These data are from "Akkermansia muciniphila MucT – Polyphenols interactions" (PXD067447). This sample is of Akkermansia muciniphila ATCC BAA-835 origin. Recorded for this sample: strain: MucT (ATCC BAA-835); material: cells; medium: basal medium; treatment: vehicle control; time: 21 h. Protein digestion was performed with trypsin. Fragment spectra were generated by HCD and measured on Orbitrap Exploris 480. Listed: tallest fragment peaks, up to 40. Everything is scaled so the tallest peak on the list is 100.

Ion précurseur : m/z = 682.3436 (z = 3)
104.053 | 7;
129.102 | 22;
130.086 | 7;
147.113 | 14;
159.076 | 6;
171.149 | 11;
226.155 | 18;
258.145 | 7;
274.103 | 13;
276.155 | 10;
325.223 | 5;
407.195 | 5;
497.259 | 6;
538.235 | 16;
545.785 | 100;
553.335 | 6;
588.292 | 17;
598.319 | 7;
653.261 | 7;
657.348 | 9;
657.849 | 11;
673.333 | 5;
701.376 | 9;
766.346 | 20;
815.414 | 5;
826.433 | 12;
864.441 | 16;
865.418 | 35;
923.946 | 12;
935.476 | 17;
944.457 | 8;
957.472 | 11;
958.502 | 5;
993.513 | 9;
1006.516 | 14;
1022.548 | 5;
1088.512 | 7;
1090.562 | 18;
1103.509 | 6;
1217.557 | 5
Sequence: VVSNGTDNHVFMVDLRNK [tentative]
Peak assignments: y1+ (147.113); y8+ (1022.548); y16++ (923.946); y1-H2O+ (129.102); y1-NH3+ (130.086); a2+ (171.149); M immonium (104.053)
Apparently also in the isolation window: TGDPKVLDMMEK (2+), giving b2+ (159.076); b3+ (274.103); y2+ (276.155); y3+ (407.195); y4+ (538.235); b6+ (598.319); y5+ (653.261); y6+ (766.346); b8+ (826.433); y7+ (865.418); b9+ (957.472); y8+ (993.513); b10+ (1088.512); y9+ (1090.562); b11+ (1217.557)